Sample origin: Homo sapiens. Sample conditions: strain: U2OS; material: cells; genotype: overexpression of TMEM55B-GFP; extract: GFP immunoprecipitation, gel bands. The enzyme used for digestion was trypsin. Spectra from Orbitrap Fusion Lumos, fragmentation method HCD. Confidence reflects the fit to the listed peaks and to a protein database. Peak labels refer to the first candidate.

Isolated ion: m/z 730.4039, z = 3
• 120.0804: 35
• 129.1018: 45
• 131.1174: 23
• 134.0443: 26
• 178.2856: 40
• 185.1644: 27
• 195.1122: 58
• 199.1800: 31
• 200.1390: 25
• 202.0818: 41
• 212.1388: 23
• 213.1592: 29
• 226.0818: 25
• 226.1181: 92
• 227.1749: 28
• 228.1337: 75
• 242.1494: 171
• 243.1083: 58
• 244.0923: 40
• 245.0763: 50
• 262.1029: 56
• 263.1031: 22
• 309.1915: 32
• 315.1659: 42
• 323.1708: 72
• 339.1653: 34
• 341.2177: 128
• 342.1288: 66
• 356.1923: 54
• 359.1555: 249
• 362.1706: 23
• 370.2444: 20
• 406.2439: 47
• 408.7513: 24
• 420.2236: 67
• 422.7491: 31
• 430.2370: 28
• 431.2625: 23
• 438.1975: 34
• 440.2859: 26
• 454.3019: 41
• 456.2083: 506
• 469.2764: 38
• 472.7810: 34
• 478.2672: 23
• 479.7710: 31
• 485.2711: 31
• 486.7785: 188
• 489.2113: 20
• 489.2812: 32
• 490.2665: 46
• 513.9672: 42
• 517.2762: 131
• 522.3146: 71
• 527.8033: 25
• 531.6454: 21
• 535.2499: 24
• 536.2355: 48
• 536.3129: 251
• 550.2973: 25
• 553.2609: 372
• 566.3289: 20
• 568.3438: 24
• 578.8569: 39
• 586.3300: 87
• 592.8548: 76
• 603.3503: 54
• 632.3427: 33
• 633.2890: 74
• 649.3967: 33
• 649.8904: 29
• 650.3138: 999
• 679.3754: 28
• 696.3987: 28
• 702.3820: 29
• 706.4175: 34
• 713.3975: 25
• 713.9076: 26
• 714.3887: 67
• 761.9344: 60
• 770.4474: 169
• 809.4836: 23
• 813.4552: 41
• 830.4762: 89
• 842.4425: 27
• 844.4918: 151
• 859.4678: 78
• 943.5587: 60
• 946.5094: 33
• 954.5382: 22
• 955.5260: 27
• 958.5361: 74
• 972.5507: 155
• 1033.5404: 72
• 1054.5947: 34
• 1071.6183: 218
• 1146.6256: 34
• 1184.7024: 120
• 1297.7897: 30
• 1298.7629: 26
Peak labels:
134.0443: y1
262.1029: y2
359.1555: y3
456.2083: y4
553.2609: y5
650.3138: y6
242.1494: b2
370.2444: b3
485.2711: b4
632.3427: b5
844.4918: b7
422.7491: b7(2+)
972.5507: b8
486.7785: b8(2+)
1071.6183: b9
536.3129: b9(2+)
1184.7024: b10
592.8548: b10(2+)
1297.7897: b11
649.3967: b11(2+)
706.4175: b12(2+)
770.4474: b13(2+)
244.0923: y2-H2O
245.0763: y2-NH3
342.1288: y3-NH3
438.1975: y4-H2O
535.2499: y5-H2O
536.2355: y5-NH3
633.2890: y6-NH3
713.3975: b6-H2O
954.5382: b8-H2O
955.5260: b8-NH3
478.2672: b8-NH3(2+)
1054.5947: b9-NH3
527.8033: b9-NH3(2+)
761.9344: b13-NH3(2+)
185.1644: VI-CO internal
195.1122: PP internal
199.1800: II-CO internal
200.1390: QV-CO internal
213.1592: VI internal
226.1181: QP internal
227.1749: II internal
228.1337: QV internal
243.1083: NQ internal
263.1031: DF internal
323.1708: QPP internal
341.2177: VIQ internal
356.1923: INQ internal
362.1706: DFV internal
420.2236: QPPP internal
440.2859: VIQV internal
454.3019: IQVI internal
469.2764: IINQ internal
490.2665: KDFV internal
517.2762: PPPPQ internal
120.0804: immonium F
Peptide: IQKDFVIQVIINQPPPPQD
Certainty: high
PTMs: none
Chemical formula: C101H161N25O29
Theoretical neutral mass: 2188.1892 Da
Precursor error: +0.3 ppm
Matched intensity: 77%
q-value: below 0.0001
Protein: Ubiquitin domain-containing protein 1 (UBTD1, Q9HAC8)
Protein positions: 209-227